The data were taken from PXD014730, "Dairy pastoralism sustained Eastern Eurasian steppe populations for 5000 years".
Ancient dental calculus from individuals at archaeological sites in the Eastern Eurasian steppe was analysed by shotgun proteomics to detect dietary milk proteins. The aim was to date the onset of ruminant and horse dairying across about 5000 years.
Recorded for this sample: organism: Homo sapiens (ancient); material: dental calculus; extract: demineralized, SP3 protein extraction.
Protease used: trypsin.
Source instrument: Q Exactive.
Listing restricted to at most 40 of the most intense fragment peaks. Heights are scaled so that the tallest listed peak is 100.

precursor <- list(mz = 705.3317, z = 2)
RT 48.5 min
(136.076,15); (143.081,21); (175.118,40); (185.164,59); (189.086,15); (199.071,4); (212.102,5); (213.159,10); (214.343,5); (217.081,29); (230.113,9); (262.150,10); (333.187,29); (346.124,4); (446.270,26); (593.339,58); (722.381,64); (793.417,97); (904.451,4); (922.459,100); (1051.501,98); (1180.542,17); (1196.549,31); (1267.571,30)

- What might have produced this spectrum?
  AASEEEAEFLASR (0.99)

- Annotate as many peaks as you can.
  m/z 143.081: b2+
m/z 175.118: y1+
m/z 189.086: internal SE-CO
m/z 199.071: internal SE-H2O
m/z 212.102: b3-H2O+
m/z 217.081: internal SE
m/z 230.113: b3+
m/z 262.150: y2+
m/z 333.187: y3+
m/z 346.124: internal SEE
m/z 446.270: y4+
m/z 593.339: y5+
m/z 722.381: y6+
m/z 793.417: y7+
m/z 904.451: y8-H2O+
m/z 922.459: y8+
m/z 1051.501: y9+
m/z 1180.542: y10+
m/z 1267.571: y11+

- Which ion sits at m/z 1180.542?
  The ion y10+ accounts for m/z 1180.542: the last 10 residues (EEEAEFLASR), charge 1+.

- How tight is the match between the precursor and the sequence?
  Error in ppm: +1.3 (calculated m/z 705.3308).